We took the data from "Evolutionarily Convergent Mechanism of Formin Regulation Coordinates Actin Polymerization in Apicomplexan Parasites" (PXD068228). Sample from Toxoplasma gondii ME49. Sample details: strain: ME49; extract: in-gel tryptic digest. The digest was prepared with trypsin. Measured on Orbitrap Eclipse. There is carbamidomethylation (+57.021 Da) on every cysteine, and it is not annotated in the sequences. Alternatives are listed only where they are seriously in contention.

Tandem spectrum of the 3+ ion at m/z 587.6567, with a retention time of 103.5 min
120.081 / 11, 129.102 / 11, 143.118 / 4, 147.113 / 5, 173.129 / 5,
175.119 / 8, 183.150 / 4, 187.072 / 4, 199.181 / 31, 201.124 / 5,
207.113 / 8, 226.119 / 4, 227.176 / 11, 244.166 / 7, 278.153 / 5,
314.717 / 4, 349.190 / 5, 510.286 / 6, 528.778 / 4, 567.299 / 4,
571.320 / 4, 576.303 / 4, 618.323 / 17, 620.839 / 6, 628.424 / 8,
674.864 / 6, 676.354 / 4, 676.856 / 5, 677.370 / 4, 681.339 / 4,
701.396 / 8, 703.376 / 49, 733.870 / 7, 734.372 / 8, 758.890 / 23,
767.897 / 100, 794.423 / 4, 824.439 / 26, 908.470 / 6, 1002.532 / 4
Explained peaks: y(1) +R (175.119), y(5) (628.424), y(5)^2 (314.717), y(8)^2 +FED (510.286), y(10)^2 +SE (618.323), y(11)^2 +L (674.864), y(12)^2 +G (703.376), y(13)^2 +E (767.897), y(14)^2 +L (824.439), b(2) +LL (227.176), y(8)-NH3 (1002.532), y(13)-H2O^2 (758.890), a(2) (199.181), LS-CO internal (173.129), EG internal (187.072), LS internal (201.124), imm F (120.081)
ID: LLEGLSEFEDALLRR (prob. 99%)
Formula: C78H129N21O25 | Theoretical neutral mass: 1759.9468 Da | Precursor error: +0.8 ppm | Bonds covered: 8 of 14 | Organism: Toxoplasma gondii | Order not shown by the fragments: S6-E7, F8-D10, A11-R14